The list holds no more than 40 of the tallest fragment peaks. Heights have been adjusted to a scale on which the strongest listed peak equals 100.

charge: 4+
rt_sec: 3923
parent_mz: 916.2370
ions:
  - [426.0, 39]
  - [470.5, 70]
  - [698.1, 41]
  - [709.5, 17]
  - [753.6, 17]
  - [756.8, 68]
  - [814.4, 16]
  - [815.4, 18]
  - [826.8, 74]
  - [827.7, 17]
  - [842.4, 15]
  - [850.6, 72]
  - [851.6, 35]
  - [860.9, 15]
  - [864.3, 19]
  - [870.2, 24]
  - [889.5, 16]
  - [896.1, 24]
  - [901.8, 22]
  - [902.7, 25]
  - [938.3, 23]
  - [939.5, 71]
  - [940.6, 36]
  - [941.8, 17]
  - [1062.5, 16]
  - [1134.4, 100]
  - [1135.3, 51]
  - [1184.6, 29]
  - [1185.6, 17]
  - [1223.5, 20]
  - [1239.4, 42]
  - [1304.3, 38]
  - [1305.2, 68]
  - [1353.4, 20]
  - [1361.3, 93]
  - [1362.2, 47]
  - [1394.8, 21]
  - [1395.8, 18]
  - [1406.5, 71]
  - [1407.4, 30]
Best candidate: ETSGRPLDSIGAPLPGPAGDPVKPTSLEAPPAPLLSR isolated at M+1 - very weak, 20%; alternatively ETSGR(cit)PLDSIGAPLPGPAGDPVKPTSLEAPPAPLLSR - very weak, 10%
The extra dalton could be deamidation or an isotope peak.
Observed mass: 3660.919 Da (M+1 peak)
What each peak is, taking the likeliest candidate:
mz,ion
426.0,y8(2+)
698.1,b14(2+)
753.6,y7
756.8,y23(3+)
826.8,y25(3+)
850.6,y8
851.6,y8 isotope
938.3,b29(3+)
1134.4,y23(2+)
1184.6,b12
1185.6,b12 isotope
1239.4,y25(2+)
1394.8,b14
1395.8,b14 isotope
1406.5,b29(2+)

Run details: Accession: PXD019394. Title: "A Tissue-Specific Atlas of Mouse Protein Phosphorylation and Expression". The sample derives from Mus musculus. Sample conditions: run type: fraction series; material: brain; extract: whole proteome, in-gel tryptic digest; fraction: 3. The protein sample was treated with trypsin for digestion. Run on LTQ Orbitrap, fragmented with CID. Fragment m/z values are accurate only to about 0.5.